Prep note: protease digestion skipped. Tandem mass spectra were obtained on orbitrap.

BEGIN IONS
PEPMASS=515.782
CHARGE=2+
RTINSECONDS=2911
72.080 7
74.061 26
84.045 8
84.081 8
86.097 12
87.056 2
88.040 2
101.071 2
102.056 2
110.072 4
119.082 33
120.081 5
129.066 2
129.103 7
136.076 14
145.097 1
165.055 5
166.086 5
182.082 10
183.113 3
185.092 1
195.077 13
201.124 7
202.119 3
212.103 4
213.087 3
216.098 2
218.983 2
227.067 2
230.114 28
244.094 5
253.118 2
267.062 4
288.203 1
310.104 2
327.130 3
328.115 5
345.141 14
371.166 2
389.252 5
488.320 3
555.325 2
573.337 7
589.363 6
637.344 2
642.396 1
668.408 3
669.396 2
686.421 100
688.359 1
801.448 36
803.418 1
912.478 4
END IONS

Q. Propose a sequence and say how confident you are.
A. TQDPTVTRL (0.99)

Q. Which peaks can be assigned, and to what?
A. 72.08 -> V immonium | 74.06 -> a1 | 84.05 -> Q-NH3 immonium | 86.10 -> L/I immonium | 88.04 -> D immonium | 101.07 -> Q immonium | 183.11 -> internal-TV-H2O | 201.12 -> internal-TV | 202.12 -> a2 | 212.10 -> b2-H2O | 213.09 -> b2-NH3 | 216.10 -> internal-QD-CO | 230.11 -> b2 | 244.09 -> internal-QD | 288.20 -> y2 | 327.13 -> b3-H2O | 328.12 -> b3-NH3 | 345.14 -> b3 | 389.25 -> y3 | 488.32 -> y4 | 555.33 -> internal-PTVTR | 589.36 -> y5 | 668.41 -> y6-H2O | 669.40 -> y6-NH3 | 686.42 -> y6 | 801.45 -> y7 | 912.48 -> y8-NH3